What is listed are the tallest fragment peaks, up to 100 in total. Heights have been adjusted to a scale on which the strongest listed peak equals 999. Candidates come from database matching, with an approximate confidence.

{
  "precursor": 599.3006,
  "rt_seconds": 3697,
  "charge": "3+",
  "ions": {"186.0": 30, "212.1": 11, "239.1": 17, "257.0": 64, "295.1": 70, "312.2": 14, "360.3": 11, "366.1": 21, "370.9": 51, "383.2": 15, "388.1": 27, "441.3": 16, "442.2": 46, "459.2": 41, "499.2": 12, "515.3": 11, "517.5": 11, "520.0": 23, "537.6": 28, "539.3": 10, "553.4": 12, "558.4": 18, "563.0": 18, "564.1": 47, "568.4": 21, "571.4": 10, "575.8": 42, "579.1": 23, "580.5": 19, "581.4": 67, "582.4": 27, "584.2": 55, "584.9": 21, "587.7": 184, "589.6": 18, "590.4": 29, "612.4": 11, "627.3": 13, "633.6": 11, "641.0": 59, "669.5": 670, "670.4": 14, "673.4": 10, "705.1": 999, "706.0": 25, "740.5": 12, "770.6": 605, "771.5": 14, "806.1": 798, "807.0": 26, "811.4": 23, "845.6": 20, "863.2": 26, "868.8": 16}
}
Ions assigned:
ion	m/z
y12²⁺	705.1
y14²⁺	806.1
y11²⁺	669.5
y13²⁺	770.6
b3	257.0
y10²⁺	641.0
y9²⁺	584.2
b5-NH3	442.2
b5	459.2
b2	186.0
b4	388.1
Possible peptides:
#1 ANAMAGLENIALWHER (0.99)
PTMs: none | Chemical formula: C78H122N24O23S | Calculated mass: 1794.8835 Da | Matched intensity: 76% | Cleavages seen: 6 of 15 | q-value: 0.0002 | Order not fixed by the main ion series: A1-N2, E8-R16

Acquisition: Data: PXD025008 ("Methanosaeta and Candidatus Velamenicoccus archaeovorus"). Recorded for this sample: run type: fraction series; organism: Methanosaeta and Candidatus Velamenicoccus archaeovorus (enrichment culture); material: cells; medium: methanogenic medium with limonene as carbon source; extract: 10 000 S pellet (10kS cells); fraction: gel slice 01. The sample was digested using trypsin. Data were collected with CID fragmentation on LTQ Orbitrap Velos. Expect fragment mass errors of up to 0.5 m/z.